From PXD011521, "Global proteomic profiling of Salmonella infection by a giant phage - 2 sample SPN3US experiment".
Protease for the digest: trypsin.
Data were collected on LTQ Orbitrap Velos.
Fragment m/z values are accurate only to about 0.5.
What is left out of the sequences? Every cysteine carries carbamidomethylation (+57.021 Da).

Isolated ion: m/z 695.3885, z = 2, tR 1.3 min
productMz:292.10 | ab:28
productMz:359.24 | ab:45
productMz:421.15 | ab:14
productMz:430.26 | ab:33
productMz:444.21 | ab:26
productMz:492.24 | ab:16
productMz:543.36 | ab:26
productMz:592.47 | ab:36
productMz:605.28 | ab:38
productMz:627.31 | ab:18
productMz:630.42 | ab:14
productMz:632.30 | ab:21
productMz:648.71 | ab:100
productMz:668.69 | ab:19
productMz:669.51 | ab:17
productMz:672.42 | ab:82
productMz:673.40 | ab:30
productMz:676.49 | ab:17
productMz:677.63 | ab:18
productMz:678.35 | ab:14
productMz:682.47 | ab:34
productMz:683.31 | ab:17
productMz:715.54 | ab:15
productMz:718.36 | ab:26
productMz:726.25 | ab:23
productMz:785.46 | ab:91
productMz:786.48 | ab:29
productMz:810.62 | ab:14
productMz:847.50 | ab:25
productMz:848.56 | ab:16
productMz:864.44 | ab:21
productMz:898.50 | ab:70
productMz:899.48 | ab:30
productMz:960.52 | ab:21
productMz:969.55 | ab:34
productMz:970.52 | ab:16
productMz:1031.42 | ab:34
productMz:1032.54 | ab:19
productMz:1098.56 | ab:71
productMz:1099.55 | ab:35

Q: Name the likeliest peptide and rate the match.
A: YQEALIELAALR
Assignment confidence: confident, 99%

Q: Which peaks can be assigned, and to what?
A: y3 at 359.24; y4 at 430.26; y5 at 543.36; y6 at 672.42; y7 at 785.46; y8 at 898.50; y9 at 969.55; y10 at 1098.56; b2 at 292.10; b3 at 421.15; b4 at 492.24; b5 at 605.28; b6 at 718.36; b7 at 847.50; b8 at 960.52; b9 at 1031.42; y6 isotope at 673.40; y7 isotope at 786.48; b7 isotope at 848.56; y8 isotope at 899.48; y9 isotope at 970.52; b9 isotope at 1032.54; y10 isotope at 1099.55

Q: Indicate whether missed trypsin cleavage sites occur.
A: None.